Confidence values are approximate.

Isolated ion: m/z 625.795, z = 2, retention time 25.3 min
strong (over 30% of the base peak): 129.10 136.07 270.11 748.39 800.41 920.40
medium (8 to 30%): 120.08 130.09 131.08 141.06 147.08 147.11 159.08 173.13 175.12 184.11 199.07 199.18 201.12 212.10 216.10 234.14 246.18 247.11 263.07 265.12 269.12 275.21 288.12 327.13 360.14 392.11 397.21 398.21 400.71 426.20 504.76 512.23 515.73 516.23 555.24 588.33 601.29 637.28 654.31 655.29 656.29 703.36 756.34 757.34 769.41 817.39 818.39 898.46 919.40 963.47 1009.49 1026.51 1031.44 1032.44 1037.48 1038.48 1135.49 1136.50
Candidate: ASEYPDNVEVK - 99%
PTMs: none
Formula: C54H83N13O21
Theoretical neutral mass: 1249.5826 Da
Share of listed intensity explained: 44%
Bond coverage: 7 of 10
From protein: 2OG-Fe(II) oxygenase (Fjoh_2839, A5FG14)
Protein's organism: Flavobacterium johnsoniae
Observed mass: 1249.575 Da
Termini: one end was not made by the enzyme
Order not fixed by the main ion series: A1-S2, N7-E9
Peaks accounted for: [(800.41, "y7"), (270.11, "b3-H2O"), (129.10, "y1-H2O"), (136.07, "Imm-Y"), (147.11, "y1"), (555.24, "internal PDNVE"), (141.06, "b2-H2O"), (963.47, "y8"), (400.71, "y7^2"), (327.13, "internal PDN"), (588.33, "y5"), (288.12, "b3"), (159.08, "b2"), (130.09, "y1-NH3"), (703.36, "y6"), (426.20, "internal PDNV"), (246.18, "y2"), (654.31, "internal PDNVEV"), (131.08, "a2")]

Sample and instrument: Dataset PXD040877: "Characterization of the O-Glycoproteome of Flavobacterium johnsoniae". Species of origin: Flavobacterium johnsoniae UW101. Sample conditions: strain: UW101; material: soluble fraction; extract: SDS-PAGE gel bands, trypsin digest. Proteolytic enzyme: trypsin. Acquisition was done on Orbitrap Fusion Lumos.